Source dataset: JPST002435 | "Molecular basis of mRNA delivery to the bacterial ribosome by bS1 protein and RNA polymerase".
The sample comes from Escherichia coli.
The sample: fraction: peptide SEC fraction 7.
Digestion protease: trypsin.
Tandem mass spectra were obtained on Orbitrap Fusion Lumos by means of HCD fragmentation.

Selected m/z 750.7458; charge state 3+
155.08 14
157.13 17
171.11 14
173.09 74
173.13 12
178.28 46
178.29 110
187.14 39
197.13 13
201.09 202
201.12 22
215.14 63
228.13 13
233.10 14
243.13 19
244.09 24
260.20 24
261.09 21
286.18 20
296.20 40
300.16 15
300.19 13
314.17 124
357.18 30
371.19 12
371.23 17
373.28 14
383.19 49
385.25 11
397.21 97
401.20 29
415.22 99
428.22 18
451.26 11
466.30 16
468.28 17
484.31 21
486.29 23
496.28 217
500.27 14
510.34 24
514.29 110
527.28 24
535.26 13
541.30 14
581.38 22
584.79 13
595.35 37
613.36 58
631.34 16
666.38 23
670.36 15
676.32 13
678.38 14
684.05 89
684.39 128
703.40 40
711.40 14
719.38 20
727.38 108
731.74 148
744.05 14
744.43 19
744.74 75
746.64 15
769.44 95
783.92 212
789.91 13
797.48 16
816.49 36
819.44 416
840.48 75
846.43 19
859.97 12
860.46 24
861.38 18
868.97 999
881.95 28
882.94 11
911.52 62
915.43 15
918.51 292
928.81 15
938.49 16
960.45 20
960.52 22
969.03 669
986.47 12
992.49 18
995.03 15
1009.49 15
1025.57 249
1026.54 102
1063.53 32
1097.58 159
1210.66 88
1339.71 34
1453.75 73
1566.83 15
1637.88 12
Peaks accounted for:
mz,ion
260.20,y2+ +LK
373.28,y3+ +L
187.14,y3++
510.34,y4+ +H
581.38,y5+ +A
769.44,y7+ +GM
840.48,y8+ +A
1026.54,y10+ +DA
1097.58,y11+ +A
1210.66,y12+ +L
670.36,y13++ +E
1453.75,y14+ +N
727.38,y14++
1566.83,y15+ +I
783.92,y15++
1637.88,y16+ +A
819.44,y16++
868.97,y17++ +V
918.51,y18++ +V
969.03,y19++ +T
1025.57,y20++ +I
684.05,y20+++
201.09,b2+ +AE
314.17,b3+ +I
415.22,b4+ +T
514.29,b5+ +V
613.36,b6+ +V
684.39,b7+ +A
797.48,b8+ +I
911.52,b9+ +N
1339.71,b13+
859.97,y17-H2O++
860.46,y17-NH3++
960.52,y19-NH3++
397.21,b4-H2O+
496.28,b5-H2O+
595.35,b6-H2O+
666.38,b7-H2O+
173.09,a2+
286.18,a3+
486.29,a5+
744.74,precursor-H2O+++
171.11,internal VA
173.13,internal TV-CO
197.13,internal IT-H2O
201.12,internal TV
215.14,internal IT
228.13,internal IN
243.13,internal EI
244.09,internal NE
300.16,internal LAD
300.19,internal TVV
357.18,internal INE
371.19,internal LADA
371.23,internal TVVA
428.22,internal AINE
Likeliest peptide: AEITVVAINELADAAGMAHLLK (confidence 0.99)
Mods: none
Calculated monoisotopic mass: 2249.2090 Da
Matched intensity: 84%
Protein: D-erythrose-4-phosphate dehydrogenase (epd, P0A9B8)